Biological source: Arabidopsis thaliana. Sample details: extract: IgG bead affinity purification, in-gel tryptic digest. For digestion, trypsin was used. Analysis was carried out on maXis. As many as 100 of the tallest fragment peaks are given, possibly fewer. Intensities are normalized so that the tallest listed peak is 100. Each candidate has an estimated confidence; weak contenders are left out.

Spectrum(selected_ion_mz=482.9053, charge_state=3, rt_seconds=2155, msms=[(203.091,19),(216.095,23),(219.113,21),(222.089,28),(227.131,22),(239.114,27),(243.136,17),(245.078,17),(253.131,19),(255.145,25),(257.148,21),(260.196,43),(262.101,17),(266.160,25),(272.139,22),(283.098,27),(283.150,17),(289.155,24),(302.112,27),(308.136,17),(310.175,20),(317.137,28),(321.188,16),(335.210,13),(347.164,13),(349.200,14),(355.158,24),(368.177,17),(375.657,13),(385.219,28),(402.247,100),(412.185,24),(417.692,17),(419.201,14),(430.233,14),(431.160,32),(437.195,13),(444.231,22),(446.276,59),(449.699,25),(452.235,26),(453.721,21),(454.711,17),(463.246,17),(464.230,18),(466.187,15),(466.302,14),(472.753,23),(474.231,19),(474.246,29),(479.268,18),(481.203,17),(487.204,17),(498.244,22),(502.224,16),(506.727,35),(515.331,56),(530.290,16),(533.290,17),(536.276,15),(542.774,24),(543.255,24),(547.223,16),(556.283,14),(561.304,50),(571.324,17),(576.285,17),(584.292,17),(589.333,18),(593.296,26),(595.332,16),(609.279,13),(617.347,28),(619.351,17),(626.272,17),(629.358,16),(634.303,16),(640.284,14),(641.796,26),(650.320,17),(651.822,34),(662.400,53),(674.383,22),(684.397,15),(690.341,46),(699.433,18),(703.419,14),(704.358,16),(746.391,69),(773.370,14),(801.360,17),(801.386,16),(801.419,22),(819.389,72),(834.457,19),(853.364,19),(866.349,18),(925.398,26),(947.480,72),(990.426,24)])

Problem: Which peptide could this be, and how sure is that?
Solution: FNTHKEEDWLK 99%

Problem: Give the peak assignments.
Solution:
ion	m/z
y2	260.196
y3	446.276
y7^2	474.246
y8^2	542.774
y4	561.304
y9-H2O^2	584.292
y9^2	593.296
b10-H2O^2	641.796
y10^2	650.320
y5	690.341
y6-H2O	801.386
y6	819.389
y7	947.480

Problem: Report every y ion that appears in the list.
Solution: y2, y3, y4, y5, y6, y7, y8, y9 and y10.

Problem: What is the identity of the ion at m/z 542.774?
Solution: At m/z 542.774: y8^2, corresponding to the last 8 residues (HKEEDWLK), charge 2+.

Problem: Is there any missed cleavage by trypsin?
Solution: 1, C-terminal to K5.

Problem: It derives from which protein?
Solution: Serrate RNA effector molecule (SE, Q9ZVD0), residues 234 to 244 (shared; other genes: 1).